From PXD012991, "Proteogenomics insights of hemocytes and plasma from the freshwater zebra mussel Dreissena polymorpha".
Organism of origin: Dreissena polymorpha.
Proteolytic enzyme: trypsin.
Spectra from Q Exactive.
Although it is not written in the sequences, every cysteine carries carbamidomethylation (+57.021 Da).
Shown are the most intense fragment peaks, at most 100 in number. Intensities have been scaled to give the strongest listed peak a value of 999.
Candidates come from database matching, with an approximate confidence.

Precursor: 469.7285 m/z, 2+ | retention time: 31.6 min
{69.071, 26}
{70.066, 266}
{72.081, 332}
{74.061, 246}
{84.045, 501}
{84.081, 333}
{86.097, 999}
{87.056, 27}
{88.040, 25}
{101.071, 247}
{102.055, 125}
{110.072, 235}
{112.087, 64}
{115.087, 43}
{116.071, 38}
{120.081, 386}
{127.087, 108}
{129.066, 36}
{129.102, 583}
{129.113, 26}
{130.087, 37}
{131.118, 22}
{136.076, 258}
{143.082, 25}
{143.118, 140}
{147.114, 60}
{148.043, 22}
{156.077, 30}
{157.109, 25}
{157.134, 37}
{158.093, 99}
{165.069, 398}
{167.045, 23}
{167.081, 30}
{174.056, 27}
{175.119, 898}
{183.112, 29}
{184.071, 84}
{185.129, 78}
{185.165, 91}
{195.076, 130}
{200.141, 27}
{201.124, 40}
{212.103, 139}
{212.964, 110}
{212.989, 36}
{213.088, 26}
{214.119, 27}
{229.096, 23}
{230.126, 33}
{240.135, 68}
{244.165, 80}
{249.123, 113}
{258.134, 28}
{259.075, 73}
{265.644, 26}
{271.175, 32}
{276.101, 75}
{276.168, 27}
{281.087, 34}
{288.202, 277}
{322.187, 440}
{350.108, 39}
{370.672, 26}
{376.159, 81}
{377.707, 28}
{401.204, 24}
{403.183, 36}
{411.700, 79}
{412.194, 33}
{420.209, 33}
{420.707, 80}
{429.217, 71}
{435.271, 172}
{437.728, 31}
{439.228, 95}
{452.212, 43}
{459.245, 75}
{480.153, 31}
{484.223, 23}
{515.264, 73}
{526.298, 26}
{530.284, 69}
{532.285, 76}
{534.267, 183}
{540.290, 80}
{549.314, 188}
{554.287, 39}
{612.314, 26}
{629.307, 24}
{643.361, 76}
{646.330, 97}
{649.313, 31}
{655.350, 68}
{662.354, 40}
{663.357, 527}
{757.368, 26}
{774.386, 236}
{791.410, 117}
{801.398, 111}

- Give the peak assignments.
  y1 +R	175.119
y2 +L	288.202
y3 +F	435.271
y4 +N	549.314
y5 +N	663.357
y6 +Q	791.410
b2 +M(+15.99)Q	276.101
y1-H2O	157.109
y1-NH3	158.093
y2-NH3	271.175
y4-NH3	532.285
y5-NH3	646.330
y6-NH3	774.386
b2-CH4SO	212.103
b2-NH3	259.075
p-CH4SO(2+)	437.728
int. NNF	376.159
immonium Q-NH3	84.045
immonium L/I	86.097
immonium N	87.056
immonium Q	101.071
immonium R-NH3	112.087
immonium F	120.081
immonium R	129.113

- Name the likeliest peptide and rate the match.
  1) M(+15.99)QNNFLR	0.99

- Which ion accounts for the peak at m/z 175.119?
  The ion y1 accounts for m/z 175.119: the last residue (R), charge 1+.